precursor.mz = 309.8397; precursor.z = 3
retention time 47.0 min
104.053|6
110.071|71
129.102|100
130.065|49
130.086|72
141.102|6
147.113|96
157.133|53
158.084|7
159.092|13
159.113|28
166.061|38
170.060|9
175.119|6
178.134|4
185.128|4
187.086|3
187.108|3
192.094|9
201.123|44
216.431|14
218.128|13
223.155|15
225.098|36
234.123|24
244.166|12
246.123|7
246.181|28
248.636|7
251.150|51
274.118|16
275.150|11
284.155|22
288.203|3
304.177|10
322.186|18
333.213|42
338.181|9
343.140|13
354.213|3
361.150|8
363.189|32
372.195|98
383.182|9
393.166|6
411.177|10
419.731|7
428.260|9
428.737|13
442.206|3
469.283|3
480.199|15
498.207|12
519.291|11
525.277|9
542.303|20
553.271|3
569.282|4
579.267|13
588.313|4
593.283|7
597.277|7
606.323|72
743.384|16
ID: AIHSWSVK - secure, 99%
Mods: none | Precursor mass error: -0.1 ppm | Cleavages seen: 7 of 7 | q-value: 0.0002 | Order not fixed by the main ion series: none
Ion assignments: immonium H 110.071, y1-H2O 129.102, y1-NH3 130.086, y1 147.113, a2 157.133, immonium W 159.092, int SV-CO 159.113, b2 185.128, int SV 187.108, int IH-CO 223.155, int HS 225.098, int SW-CO 246.123, y2 246.181, int IH 251.150, int SW 274.118, b3-H2O 304.177, b3 322.186, y3 333.213, int IHS 338.181, int SWS-H2O 343.140, int SWS 361.150, y6-H2O^2+ 363.189, y6^2+ 372.195, int HSW-H2O 393.166, int HSW 411.177, y7-H2O^2+ 419.731, y7^2+ 428.737, int HSWS 498.207, y4 519.291, y5-H2O 588.313, y5 606.323, y6 743.384

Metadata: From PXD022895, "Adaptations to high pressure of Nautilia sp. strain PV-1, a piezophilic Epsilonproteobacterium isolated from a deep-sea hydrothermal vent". Species sampled: Nautilia sp. PV-1. Experimental condition: strain: PV-1; material: cells; genome: NZ_CP026530. Digest: trypsin. MS instrument: Q Exactive HF.